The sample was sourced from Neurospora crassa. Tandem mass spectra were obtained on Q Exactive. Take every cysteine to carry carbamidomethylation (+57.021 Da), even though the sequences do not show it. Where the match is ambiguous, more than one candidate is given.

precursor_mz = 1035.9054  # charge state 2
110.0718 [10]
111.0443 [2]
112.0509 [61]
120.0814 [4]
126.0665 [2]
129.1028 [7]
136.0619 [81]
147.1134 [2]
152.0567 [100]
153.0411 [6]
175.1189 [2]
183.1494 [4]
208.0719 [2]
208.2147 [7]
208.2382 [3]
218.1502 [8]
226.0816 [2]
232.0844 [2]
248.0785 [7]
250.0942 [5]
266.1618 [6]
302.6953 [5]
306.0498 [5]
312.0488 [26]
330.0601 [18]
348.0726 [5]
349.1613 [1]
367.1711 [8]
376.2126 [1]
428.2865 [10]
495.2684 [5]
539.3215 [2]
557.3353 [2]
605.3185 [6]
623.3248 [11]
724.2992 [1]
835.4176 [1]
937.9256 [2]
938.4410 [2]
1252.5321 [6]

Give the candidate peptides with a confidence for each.
TQHKQPDS[Phospho]DS[Phospho]DDEPIAK
Confidence: 99%

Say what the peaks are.
mz,ion
147.1134,y_1
218.1502,y_2
428.2865,y_4
557.3353,y_5
367.1711,b_3
495.2684,b_4
623.3248,b_5
835.4176,b_7
129.1028,y_1-H2O
539.3215,y_5-H2O
349.1613,b_3-H2O
605.3185,b_5-H2O
110.0718,imm. H